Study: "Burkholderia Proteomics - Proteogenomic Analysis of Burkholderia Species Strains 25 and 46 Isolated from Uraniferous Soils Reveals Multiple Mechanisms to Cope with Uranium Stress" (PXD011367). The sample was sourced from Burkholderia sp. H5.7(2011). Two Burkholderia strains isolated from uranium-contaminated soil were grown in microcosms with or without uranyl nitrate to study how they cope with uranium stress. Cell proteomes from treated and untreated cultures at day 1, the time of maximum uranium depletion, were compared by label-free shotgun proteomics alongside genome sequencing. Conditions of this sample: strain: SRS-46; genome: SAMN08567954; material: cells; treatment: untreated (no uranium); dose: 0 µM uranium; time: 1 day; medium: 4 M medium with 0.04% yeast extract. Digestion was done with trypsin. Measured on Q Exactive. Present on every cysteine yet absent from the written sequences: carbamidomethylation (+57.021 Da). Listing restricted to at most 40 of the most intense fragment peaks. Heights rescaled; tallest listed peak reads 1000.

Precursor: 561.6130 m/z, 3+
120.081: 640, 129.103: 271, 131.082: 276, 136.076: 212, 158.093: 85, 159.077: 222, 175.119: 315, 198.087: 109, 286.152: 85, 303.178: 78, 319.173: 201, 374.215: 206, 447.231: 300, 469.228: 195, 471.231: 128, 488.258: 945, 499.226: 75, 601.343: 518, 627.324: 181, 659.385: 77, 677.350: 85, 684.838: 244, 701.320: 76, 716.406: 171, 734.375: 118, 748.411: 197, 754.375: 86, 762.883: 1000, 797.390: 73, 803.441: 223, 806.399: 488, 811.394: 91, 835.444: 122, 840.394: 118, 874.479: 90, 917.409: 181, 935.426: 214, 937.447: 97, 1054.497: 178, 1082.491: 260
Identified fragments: 175.119 [y1 +R], 303.178 [y2 +Q], 374.215 [y3 +A], 488.258 [y4 +N], 601.343 [y5 +I], 748.411 [y6 +F], 835.444 [y7 +S], 627.324 [y10^2 +RDF], 684.838 [y11^2 +D], 734.375 [y12^2 +V], 762.883 [y13^2 +G], 806.399 [y14^2 +S], 159.077 [b2 +AS], 701.320 [b7], 935.426 [b9 +FS], 1082.491 [b10 +F], 158.093 [y1-NH3], 286.152 [y2-NH3], 471.231 [y4-NH3], 754.375 [y13-NH3^2], 797.390 [y14-H2O^2], 198.087 [b3-H2O], 917.409 [b9-H2O], 131.082 [a2], 1054.497 [a10], 120.081 [imm F]
Interpretation: ASGVDRDFSFINAQR (0.99)
Molecular formula: C72H111N23O24
Precursor error: -0.0 ppm
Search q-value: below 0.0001
Observed mass: 1681.817 Da
Order not shown by the fragments: R6-D7